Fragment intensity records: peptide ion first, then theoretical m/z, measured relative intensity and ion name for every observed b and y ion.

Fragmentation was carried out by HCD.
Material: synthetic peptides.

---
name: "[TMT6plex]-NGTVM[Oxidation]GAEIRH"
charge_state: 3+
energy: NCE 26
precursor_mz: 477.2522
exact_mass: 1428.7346
mz: [156.077, 213.135, 277.656, 312.178, 313.174, 341.685, 344.213, 401.235, 415.203, 425.262, 464.737, 502.282, 554.305, 601.351, 625.342, 637.840, 682.363, 748.386, 805.408, 829.398, 876.445, 1005.487]
height: [21, 3, 3, 9, 7, 16, 3, 4, 44, 22, 6, 58, 38, 100, 14, 13, 75, 5, 7, 17, 2, 2]
assignment: ["y1", "y3++", "y4++", "y2", "y5++", "y6++", "b1", "b2", "y7++", "y3", "y8++", "b3", "y4", "b4", "y5", "b10++", "y6", "b5", "b6", "y7", "b7", "b8"]

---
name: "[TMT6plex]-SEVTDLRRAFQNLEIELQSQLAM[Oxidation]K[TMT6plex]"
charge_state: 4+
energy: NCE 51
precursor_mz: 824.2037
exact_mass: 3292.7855
mz: [262.159, 297.678, 317.202, 376.276, 418.249, 446.245, 523.311, 545.313, 549.632, 587.327, 594.348, 630.341, 646.361, 668.035, 702.893, 703.400, 711.050, 761.388, 766.923, 767.921, 823.944, 874.472, 880.486, 924.501, 945.008, 945.514, 1030.573]
height: [3, 2, 22, 90, 17, 57, 8, 27, 8, 3, 15, 12, 14, 3, 7, 6, 6, 100, 6, 3, 12, 7, 5, 5, 13, 12, 4]
assignment: ["y2++", "y3++", "b1", "y1", "y5++", "b2", "y2", "b3", "b12+++", "b13+++", "y3", "b14+++", "b4", "b15+++", "b10++", "y10++", "b16+++", "b5", "b11++", "y11++", "b12++", "b6", "b13++", "b22+++", "b14++", "y14++", "b7"]

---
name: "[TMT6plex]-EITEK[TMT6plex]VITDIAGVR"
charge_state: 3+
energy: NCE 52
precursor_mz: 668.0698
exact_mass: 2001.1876
mz: [175.119, 274.187, 359.213, 402.246, 472.297, 515.330, 530.326, 573.345, 579.860, 630.357, 636.402, 686.926, 702.387, 731.405, 744.440, 844.489, 943.557]
height: [94, 7, 100, 16, 29, 76, 34, 18, 11, 7, 4, 2, 19, 6, 14, 5, 4]
assignment: ["y1", "y2", "b1", "y4", "b2", "y5", "b5++", "b3", "b6++", "y6", "b7++", "b8++", "b4", "y7", "b9++", "y8", "y9"]

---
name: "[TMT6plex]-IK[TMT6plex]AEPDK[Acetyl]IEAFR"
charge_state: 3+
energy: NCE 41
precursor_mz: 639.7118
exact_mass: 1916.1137
mz: [175.119, 322.187, 343.254, 350.760, 386.278, 393.224, 450.800, 499.326, 522.267, 556.839, 635.351, 641.892, 698.434, 700.512, 762.956, 771.549, 787.941, 798.474, 805.457, 872.008, 900.592, 920.484, 1017.536, 1146.579, 1217.616]
height: [68, 9, 28, 24, 27, 53, 74, 7, 20, 100, 15, 86, 26, 6, 19, 6, 18, 4, 92, 10, 16, 8, 72, 7, 16]
assignment: ["y1", "y2", "b1", "b2++", "b3++", "y3", "b4++", "b5++", "y4", "b6++", "y5", "b7++", "b8++", "b2", "b9++", "b3", "y11++", "b10++", "y6", "b11++", "b4", "y7", "y8", "y9", "y10"]